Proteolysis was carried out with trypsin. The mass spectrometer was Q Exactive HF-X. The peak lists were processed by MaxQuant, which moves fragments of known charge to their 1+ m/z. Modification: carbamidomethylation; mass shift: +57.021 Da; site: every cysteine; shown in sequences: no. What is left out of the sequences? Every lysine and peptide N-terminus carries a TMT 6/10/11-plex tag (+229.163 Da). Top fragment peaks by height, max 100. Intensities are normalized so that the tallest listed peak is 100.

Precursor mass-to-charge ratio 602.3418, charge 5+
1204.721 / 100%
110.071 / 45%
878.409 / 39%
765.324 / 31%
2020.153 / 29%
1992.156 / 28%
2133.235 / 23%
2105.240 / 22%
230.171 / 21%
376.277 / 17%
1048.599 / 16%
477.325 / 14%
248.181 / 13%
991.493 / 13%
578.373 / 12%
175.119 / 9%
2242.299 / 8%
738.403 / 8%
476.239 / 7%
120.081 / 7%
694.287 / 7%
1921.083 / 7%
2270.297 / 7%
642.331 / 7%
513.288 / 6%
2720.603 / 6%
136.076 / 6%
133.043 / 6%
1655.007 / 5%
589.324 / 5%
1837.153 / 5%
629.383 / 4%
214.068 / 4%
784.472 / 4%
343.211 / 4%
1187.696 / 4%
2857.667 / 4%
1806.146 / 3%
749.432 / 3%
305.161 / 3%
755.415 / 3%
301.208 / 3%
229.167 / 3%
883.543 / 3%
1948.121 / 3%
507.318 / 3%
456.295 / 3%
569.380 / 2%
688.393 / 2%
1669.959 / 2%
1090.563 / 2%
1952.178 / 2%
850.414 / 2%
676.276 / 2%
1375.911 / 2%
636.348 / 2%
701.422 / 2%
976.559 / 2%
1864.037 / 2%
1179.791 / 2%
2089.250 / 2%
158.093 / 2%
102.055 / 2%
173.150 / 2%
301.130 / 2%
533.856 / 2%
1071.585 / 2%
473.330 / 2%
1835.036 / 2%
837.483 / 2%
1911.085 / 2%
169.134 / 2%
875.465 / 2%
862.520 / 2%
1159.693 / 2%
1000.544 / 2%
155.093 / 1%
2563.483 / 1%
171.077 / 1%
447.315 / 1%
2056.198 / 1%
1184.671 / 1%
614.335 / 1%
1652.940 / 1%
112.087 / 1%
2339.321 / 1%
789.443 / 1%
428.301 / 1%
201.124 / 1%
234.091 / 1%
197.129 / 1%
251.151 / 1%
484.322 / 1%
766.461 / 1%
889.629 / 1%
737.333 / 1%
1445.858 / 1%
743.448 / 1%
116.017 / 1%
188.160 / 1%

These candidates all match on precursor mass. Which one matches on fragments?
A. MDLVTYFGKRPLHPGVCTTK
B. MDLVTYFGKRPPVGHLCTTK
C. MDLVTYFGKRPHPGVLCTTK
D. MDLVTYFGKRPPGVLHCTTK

Which one? D, MDLVTYFGKRPPGVLHCTTK. The b and y ions that match come to 12 for A, 13 for B, 11 for C and 15 for D.

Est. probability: 99%
Marked peaks:
H immonium 110.071
b14 2020.153
a14 1992.156
b15 2133.235
a15 2105.240
tag ion 230.171
y1 376.277
y2 477.325
y3 578.373
a16 2242.299
y4 738.403
b2 476.239
F immonium 120.081
b13 1921.083
b16 2270.297
Y immonium 136.076
C(cam) immonium 133.043
b3 589.324
b4 688.393
b10 1669.959
y5 875.465
y14 2056.198
b10-NH3 1652.940
R-NH3 immonium 112.087
b5 789.443